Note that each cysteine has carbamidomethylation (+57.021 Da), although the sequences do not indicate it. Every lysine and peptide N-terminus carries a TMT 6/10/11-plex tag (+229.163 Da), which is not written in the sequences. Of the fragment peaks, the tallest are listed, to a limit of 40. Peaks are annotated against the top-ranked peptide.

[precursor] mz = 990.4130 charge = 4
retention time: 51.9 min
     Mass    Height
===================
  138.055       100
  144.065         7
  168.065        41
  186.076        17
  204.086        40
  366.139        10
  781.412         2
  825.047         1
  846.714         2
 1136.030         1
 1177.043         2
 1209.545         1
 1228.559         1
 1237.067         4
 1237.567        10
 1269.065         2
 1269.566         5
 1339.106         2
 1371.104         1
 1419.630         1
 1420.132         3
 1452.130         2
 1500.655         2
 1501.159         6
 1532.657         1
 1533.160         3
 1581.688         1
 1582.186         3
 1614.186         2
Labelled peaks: no assignments
Possible sequences: no reliable match

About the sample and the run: This sample is of Mus musculus origin. Recorded for this sample: material: primary lung fibroblasts; tmt channels: control, hypoosmotic, hyperosmotic, low temperature, high temperature (duplicates) mixed in one run. Proteins were subjected to digestion with trypsin. Data were collected with HCD fragmentation on Q Exactive.